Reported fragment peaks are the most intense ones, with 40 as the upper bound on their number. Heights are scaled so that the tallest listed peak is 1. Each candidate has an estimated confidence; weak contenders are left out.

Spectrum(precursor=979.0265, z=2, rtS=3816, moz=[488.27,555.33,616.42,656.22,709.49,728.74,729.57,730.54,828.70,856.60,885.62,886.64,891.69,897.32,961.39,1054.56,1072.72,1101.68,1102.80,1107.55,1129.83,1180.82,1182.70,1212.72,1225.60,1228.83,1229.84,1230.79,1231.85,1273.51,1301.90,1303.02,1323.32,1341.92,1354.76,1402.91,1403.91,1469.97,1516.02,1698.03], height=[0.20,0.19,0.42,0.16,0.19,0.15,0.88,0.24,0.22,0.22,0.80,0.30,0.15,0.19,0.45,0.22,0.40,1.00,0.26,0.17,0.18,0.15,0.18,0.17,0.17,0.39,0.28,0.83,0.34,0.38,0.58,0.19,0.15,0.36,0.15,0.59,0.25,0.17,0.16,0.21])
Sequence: VNVELTAEESGVLQEVLK (confidence 0.99)
Mods: none
Molecular formula: C85H145N21O31
Backbone bonds with an ion: 11 of 17
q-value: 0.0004
Species: Bacillus subtilis
Fragment matches: 1101.68 -> y10; 729.57 -> y6; 1230.79 -> y11; 885.62 -> y8; 1402.91 -> y13; 1301.90 -> y12; 616.42 -> y5; 1072.72 -> b10; 1228.83 -> b12; 1341.92 -> b13; 1231.85 -> y11 13C; 886.64 -> y8 13C; 1229.84 -> b12 13C; 1102.80 -> y10 13C; 1403.91 -> y13 13C; 730.54 -> y6 13C; 856.60 -> b8; 828.70 -> y7; 1054.56 -> b10-H2O; 1698.03 -> b16; 488.27 -> y4; 709.49 -> b7-H2O; 1303.02 -> y12 13C; 555.33 -> b5; 1129.83 -> b11; 1212.72 -> y11-H2O; 1469.97 -> b14; 1516.02 -> y14; 656.22 -> b6

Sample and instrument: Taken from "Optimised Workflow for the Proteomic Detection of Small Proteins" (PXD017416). Sample origin: Bacillus subtilis subsp. subtilis str. 168. Sample conditions: strain: 168 trp+; material: cells (intracellular proteins); extract: Lys-C digest; method: LTQ Orbitrap Elite, CID. How were the ions fragmented? By CID. Fragment tolerance: 0.5 m/z.